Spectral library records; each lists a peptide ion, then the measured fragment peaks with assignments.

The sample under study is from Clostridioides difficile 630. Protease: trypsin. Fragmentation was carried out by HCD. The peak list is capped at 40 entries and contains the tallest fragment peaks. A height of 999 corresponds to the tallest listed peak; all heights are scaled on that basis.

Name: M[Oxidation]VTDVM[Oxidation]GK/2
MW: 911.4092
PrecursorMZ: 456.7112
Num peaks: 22
110.097 116
119.748 79
129.102 217 y1-H2O
130.159 140
147.113 123 y1
155.118 543
166.086 446
183.113 114 b2-CH4SO
204.134 432 y2
219.117 999 a2
243.108 383
247.110 330 b2
287.172 153 y3-CH4SO
351.170 154 y3
392.713 186
424.713 215 prec-CH4SO 2+
450.235 167 y4
565.269 207 y5
602.315 849 y6-CH4SO
666.312 785 y6
711.370 131
749.349 332
ID confidence: high

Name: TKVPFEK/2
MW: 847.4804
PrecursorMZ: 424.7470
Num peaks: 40
102.055 112 imm. E
118.087 82
119.049 85
120.081 154 imm. F
126.055 40
129.102 999 y1-H2O
130.086 274 y1-NH3
136.076 507
147.113 308 y1
155.070 38
175.119 101
180.099 89
185.129 34
197.128 37
203.139 105
212.139 41 b2-H2O
217.134 101
225.108 50
230.150 223 b2
239.089 389
245.128 147
256.165 114
258.145 120 y2-H2O
259.093 39
260.197 103
267.121 34
269.138 55
276.155 133 y2
311.209 42 b3-H2O
329.217 141 b3
352.233 90
374.172 130 internal PFE
490.263 114
520.277 528 y4
521.273 156
567.280 34
601.324 46
618.319 50
619.346 368 y5
683.300 49
ID confidence: fairly high

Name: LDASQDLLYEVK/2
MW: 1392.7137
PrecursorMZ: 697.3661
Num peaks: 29
117.059 93
120.081 517
129.102 128 y1-H2O
130.087 118 y1-NH3
133.233 94
136.076 133 imm. Y
146.179 89
147.113 359 y1
159.076 122 internal AS
183.112 107
187.144 385
201.123 505 a2
215.139 346
229.118 999 b2
246.180 119 y2
293.112 191 internal YE
357.213 160 y3-H2O
375.221 146 y3
391.183 127
444.209 126 internal SQDL
538.289 689 y4
587.301 555
651.375 167 y5
764.454 145 y6
879.483 389 y7
895.468 120
1094.547 220
1165.599 222 y10
1281.628 126
ID confidence: high